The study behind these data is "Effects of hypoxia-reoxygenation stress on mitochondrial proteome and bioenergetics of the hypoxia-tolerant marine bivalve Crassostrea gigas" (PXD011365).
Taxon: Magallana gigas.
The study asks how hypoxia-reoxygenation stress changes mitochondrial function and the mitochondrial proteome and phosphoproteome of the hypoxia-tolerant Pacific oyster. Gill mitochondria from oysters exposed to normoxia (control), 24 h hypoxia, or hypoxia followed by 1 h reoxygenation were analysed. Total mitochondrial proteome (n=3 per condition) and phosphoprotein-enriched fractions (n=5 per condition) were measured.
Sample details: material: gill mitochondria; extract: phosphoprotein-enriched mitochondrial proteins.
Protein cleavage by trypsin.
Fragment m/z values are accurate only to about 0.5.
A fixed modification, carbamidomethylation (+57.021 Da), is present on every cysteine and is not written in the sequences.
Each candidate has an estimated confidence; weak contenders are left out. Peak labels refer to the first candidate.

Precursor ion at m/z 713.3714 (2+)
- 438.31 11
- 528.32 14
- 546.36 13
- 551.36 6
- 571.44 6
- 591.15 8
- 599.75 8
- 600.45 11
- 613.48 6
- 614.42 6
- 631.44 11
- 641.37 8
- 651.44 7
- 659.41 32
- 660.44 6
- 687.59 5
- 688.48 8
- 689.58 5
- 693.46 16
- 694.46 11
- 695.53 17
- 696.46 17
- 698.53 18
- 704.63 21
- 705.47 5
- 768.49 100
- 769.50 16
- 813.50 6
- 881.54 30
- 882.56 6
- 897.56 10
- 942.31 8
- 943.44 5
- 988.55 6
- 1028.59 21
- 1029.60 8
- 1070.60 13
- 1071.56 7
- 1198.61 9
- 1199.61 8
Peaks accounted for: y4 (438.31), y5 (551.36), y7 (813.50), y9 (1070.60), y10 (1198.61), y10++ (599.75), b5 (613.48), b8 (988.55), y6-H2O (696.46), prec-H2O++ (704.63), y9 M+1 (1071.56), y10 M+1 (1199.61)
Leading candidate: NLQQEVYLSFGK
Confidence in the match: secure, 99%
Modified residues: none
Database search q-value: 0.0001
Protein: Transmembrane protein 115 (A0A8W8LWT2)
Organism: Magallana gigas